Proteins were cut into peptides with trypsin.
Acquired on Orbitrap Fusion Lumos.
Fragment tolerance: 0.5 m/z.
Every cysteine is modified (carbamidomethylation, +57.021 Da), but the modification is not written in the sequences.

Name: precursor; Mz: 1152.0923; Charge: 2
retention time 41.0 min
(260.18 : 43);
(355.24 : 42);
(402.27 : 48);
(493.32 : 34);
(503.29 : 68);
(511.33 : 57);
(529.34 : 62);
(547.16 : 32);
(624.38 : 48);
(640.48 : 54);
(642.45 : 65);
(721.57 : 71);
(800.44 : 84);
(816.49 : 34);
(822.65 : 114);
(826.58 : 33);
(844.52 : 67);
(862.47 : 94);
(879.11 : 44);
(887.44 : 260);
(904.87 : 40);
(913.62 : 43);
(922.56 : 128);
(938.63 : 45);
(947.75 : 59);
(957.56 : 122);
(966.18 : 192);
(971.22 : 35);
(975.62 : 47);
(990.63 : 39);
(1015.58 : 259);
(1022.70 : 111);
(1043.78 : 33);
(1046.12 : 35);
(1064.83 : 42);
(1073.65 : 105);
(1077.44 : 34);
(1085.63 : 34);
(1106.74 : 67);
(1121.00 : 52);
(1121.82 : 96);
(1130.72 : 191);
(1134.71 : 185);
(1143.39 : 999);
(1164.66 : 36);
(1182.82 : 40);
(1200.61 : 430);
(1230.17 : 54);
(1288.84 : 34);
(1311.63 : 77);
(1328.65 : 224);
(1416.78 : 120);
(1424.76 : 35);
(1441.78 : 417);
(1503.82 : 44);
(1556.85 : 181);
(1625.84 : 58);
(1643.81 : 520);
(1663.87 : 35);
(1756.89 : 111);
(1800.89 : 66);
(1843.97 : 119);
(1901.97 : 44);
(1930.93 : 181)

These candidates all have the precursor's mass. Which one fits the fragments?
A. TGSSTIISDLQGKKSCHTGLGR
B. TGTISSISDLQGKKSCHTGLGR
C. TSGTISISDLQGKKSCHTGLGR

TGTISSISDLQGKKSCHTGLGR, labeled B. Ion matches (b and y): 26 for A, 32 for B and 28 for C.

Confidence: very strong
Matched peaks: 260.18 b3 | 355.24 b4-H2O | 402.27 y4 | 503.29 y5 | 529.34 b6-H2O | 547.16 b6 | 640.48 y6 | 642.45 b7-H2O | 721.57 y13^2 | 800.44 y7 | 822.65 y15^2 | 844.52 b9-H2O | 862.47 b9 | 879.11 y16^2 | 887.44 y8 | 913.62 y17-H2O^2 | 922.56 y17^2 | 957.56 b10-H2O | 966.18 y18^2 | 975.62 b10 | 1015.58 y9 | 1022.70 y19^2 | 1085.63 b11-H2O | 1143.39 precursor-H2O^2 | 1200.61 y11 | 1288.84 b13 | 1311.63 y12-NH3 | 1328.65 y12 | 1416.78 b14 | 1424.76 y13-NH3 | 1441.78 y13 | 1503.82 b15 | 1556.85 y14 | 1625.84 y15-H2O | 1643.81 y15 | 1663.87 b16 | 1756.89 y16 | 1800.89 b17 | 1843.97 y17 | 1901.97 b18 | 1930.93 y18